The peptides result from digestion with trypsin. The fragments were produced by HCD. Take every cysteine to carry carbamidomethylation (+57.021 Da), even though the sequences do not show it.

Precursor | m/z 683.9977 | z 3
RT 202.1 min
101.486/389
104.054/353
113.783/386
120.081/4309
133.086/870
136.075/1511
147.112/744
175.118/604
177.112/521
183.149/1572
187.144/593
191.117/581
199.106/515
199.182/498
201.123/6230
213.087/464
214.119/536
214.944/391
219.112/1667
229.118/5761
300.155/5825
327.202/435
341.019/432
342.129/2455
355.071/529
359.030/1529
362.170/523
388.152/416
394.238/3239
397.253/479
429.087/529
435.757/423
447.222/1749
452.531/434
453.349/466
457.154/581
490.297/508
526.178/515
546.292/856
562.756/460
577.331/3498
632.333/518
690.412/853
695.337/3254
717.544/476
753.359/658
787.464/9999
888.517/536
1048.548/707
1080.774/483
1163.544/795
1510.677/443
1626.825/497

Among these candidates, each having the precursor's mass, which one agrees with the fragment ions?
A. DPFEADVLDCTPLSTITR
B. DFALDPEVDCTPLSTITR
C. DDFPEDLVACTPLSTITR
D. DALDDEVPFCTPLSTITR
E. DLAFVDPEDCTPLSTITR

Chosen: E (DLAFVDPEDCTPLSTITR). The matched b and y ions number 9 for A, 9 for B, 8 for C, 9 for D and 13 for E.

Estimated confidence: very strong
Marked peaks: y7 at 787.464, a2 at 201.123, b3 at 300.155, b2 at 229.118, immonium F at 120.081, y5 at 577.331, y12++ at 695.337, y7++ at 394.238, int(DPE) at 342.129, b4 at 447.222, int(AF) at 219.112, b5 at 546.292, y6 at 690.412, y9 at 1048.548, y1 at 175.118, int(DPED) at 457.154, int(AF-CO) at 191.117, y8 at 888.517, int(FVD) at 362.170, int(TP) at 199.106, y4 at 490.297, int(DP) at 213.087, y8-H2O++ at 435.757